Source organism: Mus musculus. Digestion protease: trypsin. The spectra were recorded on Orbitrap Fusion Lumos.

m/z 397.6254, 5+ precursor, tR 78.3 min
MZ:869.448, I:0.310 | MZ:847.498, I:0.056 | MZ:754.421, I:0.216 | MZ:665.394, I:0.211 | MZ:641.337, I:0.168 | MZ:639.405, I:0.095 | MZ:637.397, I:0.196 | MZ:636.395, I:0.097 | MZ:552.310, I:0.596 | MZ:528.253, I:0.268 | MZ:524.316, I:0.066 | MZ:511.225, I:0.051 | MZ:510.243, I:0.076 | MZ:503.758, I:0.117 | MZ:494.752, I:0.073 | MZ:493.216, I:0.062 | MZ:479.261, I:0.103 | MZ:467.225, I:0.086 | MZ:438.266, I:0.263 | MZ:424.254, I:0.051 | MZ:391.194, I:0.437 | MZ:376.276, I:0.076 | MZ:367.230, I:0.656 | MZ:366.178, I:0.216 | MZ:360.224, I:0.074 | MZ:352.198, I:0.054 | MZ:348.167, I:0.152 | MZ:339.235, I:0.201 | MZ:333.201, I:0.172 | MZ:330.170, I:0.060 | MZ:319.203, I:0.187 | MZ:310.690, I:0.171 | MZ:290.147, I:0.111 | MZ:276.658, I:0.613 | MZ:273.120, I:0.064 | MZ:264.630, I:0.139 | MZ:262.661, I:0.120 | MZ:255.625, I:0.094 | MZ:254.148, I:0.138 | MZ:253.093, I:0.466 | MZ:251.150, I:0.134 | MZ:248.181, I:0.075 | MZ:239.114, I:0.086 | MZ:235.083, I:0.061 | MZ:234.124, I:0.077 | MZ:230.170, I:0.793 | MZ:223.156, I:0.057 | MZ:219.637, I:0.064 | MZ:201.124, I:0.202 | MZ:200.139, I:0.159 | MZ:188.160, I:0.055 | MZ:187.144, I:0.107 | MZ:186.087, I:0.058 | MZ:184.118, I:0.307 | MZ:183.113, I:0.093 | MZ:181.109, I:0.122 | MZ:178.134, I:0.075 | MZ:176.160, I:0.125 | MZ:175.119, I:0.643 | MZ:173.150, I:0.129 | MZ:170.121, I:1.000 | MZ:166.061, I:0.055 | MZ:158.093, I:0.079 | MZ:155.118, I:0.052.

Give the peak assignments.
y1 +R = 175.119 | y2 +D = 290.147 | y3 +T = 391.194 | y4 +H = 528.253 | y4 2+ = 264.630 | y5 +I = 641.337 | y6 +L = 754.421 | y7 +D = 869.448 | y8 2+ +H = 503.758 | b1 +[+229.1629]-H = 367.230 | b1 2+ = 184.118 | b2 +A = 438.266 | b2 2+ = 219.637 | b3 +N = 552.310 | b3 2+ = 276.658 | b4 +I = 665.394 | b4 2+ = 333.201 | y1-NH3 = 158.093 | y2-NH3 = 273.120 | y4-H2O = 510.243 | y4-NH3 = 511.225 | y4-H2O 2+ = 255.625 | y8-H2O 2+ = 494.752 | b6-H2O = 847.498 | b6-H2O 2+ = 424.254 | a1 = 339.235 | a3 = 524.316 | a4 = 637.397 | int. VT-H2O = 183.113 | int. AN = 186.087 | int. VT = 201.124 | int. LH-CO = 223.156 | int. HT = 239.114 | int. LH = 251.150 | int. HD = 253.093 | int. TLH = 352.198 | int. LHD = 366.178 | int. TLHD = 467.225 | int. LHDL = 479.261 | intact tag = 230.170

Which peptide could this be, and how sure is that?
[+229.1629]-HANIVTLHDLIHTDR
P(correct): 0.99

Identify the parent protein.
Cyclin-dependent kinase 18 (Cdk18, Q04899), residues 176 to 190.

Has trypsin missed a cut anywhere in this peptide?
No site was missed.